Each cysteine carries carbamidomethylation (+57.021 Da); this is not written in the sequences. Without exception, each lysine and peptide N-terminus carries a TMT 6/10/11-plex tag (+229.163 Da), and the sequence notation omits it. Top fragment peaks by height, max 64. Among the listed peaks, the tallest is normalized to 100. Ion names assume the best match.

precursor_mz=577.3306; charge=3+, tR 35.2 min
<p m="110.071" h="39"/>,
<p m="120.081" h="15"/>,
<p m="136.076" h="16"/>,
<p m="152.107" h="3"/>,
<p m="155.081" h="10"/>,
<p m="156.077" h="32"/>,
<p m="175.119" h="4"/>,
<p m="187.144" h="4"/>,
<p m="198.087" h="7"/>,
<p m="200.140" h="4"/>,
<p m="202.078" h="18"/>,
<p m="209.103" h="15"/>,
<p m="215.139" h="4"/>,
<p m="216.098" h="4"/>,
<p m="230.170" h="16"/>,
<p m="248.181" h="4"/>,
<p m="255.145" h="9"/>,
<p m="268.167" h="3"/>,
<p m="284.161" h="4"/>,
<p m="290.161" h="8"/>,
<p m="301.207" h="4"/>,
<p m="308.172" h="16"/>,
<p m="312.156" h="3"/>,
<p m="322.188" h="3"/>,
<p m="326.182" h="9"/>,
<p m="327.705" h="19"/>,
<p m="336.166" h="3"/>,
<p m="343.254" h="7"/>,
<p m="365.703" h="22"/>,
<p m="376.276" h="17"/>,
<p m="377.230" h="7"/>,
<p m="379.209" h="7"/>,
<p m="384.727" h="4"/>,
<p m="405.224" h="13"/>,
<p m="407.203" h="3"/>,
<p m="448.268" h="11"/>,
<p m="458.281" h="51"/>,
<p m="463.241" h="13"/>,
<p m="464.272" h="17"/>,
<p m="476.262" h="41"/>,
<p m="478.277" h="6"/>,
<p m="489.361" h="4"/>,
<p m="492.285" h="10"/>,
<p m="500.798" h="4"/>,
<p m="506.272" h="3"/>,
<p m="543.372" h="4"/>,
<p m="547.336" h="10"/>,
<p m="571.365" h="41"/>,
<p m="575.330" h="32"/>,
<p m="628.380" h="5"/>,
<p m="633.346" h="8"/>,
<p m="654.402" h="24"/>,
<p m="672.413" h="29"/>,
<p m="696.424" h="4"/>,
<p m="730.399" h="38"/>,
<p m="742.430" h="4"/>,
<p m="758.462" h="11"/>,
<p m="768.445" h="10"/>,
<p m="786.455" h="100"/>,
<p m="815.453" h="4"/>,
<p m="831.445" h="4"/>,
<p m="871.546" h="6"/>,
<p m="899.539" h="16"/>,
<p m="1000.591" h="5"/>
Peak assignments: 156.077 -> y(1) +H, 255.145 -> y(2) +V, 326.182 -> y(3) +A, 463.241 -> y(4) +H, 633.346 -> y(6) +GI, 730.399 -> y(7) +P, 365.703 -> y(7)^2, 831.445 -> y(8) +T, 343.254 -> b(1) +L, 458.281 -> b(2) +D, 571.365 -> b(3) +I, 672.413 -> b(4) +T, 786.455 -> b(5) +N, 899.539 -> b(6) +L, 1000.591 -> b(7) +T, 308.172 -> y(3)-18, 654.402 -> b(4)-18, 768.445 -> b(5)-18, 543.372 -> a(3), 758.462 -> a(5), 871.546 -> a(6), 155.081 -> internal-PG, 187.144 -> internal-IT-28, 198.087 -> internal-TN-18, 209.103 -> internal-HA, 215.139 -> internal-IT, 216.098 -> internal-TN, 268.167 -> internal-PGI, 322.188 -> internal-IHA, 379.209 -> internal-GIHA, 405.224 -> internal-PGIH, 476.262 -> internal-PGIHA, 575.330 -> internal-PGIHAV, 110.071 -> imm(H), 230.170 -> cleaved tag
First choice: LDITNLTPGIHAVH
Chance of being right: 99%
Elemental formula: C75[13C]4H129N20[15N]O22; Share of listed intensity explained: 75%; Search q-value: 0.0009; Protein: Superoxide dismutase family protein (EU348_19070, A0A411DS59); Location: 52-65; Precursor neutral mass: 1728.970 Da; Specificity: one end was not made by the enzyme

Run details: The sample is from Chryseobacterium sp. P567. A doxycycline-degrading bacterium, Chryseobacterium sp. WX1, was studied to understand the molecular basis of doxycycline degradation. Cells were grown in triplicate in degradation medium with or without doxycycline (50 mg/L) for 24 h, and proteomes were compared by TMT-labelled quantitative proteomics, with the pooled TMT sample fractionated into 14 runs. Experimental condition: strain: WX1; material: cells; time: 24 h; medium: doxycycline degradation medium. Cleaved with trypsin. The instrument in this experiment was Orbitrap Exploris 480; ions were fragmented by HCD.